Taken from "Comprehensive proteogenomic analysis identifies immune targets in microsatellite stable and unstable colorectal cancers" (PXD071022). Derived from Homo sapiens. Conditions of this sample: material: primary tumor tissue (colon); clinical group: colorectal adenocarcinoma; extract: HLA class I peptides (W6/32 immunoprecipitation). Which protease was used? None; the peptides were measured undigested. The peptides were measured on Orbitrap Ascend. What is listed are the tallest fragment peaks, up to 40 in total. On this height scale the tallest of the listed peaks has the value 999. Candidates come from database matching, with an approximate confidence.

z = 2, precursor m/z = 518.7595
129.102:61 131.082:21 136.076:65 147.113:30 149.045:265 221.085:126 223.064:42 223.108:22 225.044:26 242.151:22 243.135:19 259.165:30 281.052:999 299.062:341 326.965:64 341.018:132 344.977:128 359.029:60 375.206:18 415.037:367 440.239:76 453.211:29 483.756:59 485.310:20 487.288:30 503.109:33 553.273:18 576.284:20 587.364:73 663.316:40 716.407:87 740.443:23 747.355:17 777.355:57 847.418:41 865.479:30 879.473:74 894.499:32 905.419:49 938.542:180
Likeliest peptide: KVM[+15.9949]NSSNQL
How sure: 0.90
Lower-ranked matches: none
Molecular formula: C41H73N13O16S
Precursor mass error: +2.5 ppm
Protein match: Enhancer of filamentation 1 (NEDD9, Q14511)
Location: 775-783
Observed mass: 1035.504 Da
Stretches of unproven order: K1-M3, N4-S5
Assigned peaks:
b(3) 375.206
b(5) 576.284
b(6) 663.316
b(7) 777.355
b(8) 905.419
b(8)^2 453.211
y(2)-H2O 242.151
y(2)-NH3 243.135